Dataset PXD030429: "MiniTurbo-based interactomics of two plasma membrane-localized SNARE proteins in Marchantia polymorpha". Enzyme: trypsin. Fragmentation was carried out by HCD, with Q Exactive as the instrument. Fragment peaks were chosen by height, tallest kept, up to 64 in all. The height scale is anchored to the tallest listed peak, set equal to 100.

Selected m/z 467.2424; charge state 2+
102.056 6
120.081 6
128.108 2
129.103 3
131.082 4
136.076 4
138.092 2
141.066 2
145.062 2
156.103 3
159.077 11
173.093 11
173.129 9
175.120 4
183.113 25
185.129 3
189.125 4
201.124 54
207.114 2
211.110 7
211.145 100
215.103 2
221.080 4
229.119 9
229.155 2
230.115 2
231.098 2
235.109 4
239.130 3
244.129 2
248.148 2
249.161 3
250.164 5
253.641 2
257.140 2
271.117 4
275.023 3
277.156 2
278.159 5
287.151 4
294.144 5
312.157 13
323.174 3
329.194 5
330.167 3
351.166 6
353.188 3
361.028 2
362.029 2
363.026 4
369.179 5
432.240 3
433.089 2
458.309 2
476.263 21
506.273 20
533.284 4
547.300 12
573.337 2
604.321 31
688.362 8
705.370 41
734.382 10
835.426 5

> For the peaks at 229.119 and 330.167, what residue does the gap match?
A difference of 101.048 is observed; it matches threonine (T), residue mass 101.048.

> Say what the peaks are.
173.093: y2 +PG
329.194: y3 +R
476.263: y4 +F
547.300: y5 +A
604.321: y6 +G
705.370: y7 +T
353.188: y7++
229.119: b2 +EV
330.167: b3 +T
211.110: b2-H2O
312.157: b3-H2O
369.179: b4-H2O
102.056: a1
201.124: a2
131.082: internal TG-CO
141.066: internal TG-H2O
159.077: internal TG
230.115: internal TGA
432.240: internal GAFR
120.081: Imm-F

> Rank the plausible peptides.
EVTGAFRPG (prob. 99%)

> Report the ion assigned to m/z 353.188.
Peak at m/z 353.188, assigned y7++: the last 7 residues (TGAFRPG), charge 2+.